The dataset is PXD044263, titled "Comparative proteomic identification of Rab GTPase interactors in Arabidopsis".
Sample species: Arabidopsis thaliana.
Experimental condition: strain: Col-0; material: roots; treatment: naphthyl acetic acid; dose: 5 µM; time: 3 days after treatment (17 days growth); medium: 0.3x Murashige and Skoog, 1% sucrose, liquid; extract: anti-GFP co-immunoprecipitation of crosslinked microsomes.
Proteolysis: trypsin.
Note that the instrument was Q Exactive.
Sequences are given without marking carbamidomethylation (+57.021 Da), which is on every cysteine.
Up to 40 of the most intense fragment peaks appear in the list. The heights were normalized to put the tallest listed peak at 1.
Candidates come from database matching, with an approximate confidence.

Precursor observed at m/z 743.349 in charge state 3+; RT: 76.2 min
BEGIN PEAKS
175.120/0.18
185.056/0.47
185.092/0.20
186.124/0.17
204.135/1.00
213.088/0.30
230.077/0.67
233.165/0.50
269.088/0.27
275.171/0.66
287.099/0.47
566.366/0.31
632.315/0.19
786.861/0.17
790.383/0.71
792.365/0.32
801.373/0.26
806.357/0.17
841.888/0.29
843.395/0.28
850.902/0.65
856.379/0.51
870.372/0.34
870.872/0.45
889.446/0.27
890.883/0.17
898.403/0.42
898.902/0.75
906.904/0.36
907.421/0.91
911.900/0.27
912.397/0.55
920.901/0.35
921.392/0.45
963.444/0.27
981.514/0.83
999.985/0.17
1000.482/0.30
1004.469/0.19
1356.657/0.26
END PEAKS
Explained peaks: 186.124 y2-H2O, 204.135 y2, 230.077 b2, 269.088 b3-H2O, 275.171 y3, 287.099 b3, 792.365 y14-H2O 2+, 801.373 y14 2+, 841.888 y15-H2O 2+, 850.902 y15 2+, 999.985 y18 2+, 1000.482 y18 2+ 13C, 1356.657 y12
First choice: DNGQIVMNPLFQSQETIAGK with a calcium ion in place of two protons (+37.947 Da) (unlocalised)
Certainty: weak